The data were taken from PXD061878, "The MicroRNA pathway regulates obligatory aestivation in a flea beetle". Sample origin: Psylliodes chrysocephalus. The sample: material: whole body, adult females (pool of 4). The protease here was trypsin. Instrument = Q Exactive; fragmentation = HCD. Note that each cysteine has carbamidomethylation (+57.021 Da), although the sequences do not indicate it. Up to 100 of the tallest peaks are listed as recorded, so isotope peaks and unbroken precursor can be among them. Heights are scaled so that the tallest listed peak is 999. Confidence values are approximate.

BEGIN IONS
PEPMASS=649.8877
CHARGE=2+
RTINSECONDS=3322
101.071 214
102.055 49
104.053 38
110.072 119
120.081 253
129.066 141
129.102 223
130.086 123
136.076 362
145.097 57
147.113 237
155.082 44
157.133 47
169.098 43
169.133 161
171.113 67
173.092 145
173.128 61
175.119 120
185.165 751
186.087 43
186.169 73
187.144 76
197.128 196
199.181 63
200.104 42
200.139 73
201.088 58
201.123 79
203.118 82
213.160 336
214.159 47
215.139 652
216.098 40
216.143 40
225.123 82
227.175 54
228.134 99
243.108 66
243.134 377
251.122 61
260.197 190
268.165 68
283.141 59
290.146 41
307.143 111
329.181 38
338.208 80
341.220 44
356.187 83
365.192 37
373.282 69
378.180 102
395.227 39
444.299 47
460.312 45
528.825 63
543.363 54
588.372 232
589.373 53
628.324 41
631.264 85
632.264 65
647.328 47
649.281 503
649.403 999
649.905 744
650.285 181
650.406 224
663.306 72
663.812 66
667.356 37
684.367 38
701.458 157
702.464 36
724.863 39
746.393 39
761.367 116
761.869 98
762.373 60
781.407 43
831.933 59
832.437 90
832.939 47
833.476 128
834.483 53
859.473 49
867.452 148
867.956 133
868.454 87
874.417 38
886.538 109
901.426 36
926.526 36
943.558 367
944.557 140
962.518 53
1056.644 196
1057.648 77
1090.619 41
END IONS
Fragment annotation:
ion	m/z
y1 +K	147.11
y2 +L	260.20
y3 +I	373.28
y6 +GSA	588.37
y7 +L	701.46
y9 +GQ	886.54
y10 +G	943.56
y11 +L	1056.64
y11 2+	528.83
b2 +EI	243.13
y1-H2O	129.10
y1-NH3	130.09
y10-NH3	926.53
b2-H2O	225.12
b3-H2O	338.21
b4-H2O	395.23
a1	102.06
a2	215.14
int. GSA	216.10
int. LGG	228.13
int. GGQ	243.11
int. LGSA	329.18
int. ILGG	341.22
Q immonium	101.07
a2 isotope	216.14
y6 isotope	589.37
y7 isotope	702.46
y10 isotope	944.56
y11 isotope	1057.65
Putative peptide: EILGGQLGSAILK (0.99)
Elemental formula: C58H103N15O18
Precursor error: +0.2 ppm
Explained intensity: 32%
Cleavages seen: 8 of 12
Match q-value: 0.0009
Protein match: Acyl-coenzyme A oxidase (PSYICH_LOCUS4489, A0A9P0G630)
Protein's organism: Psylliodes chrysocephalus
Measured neutral mass: 1297.761 Da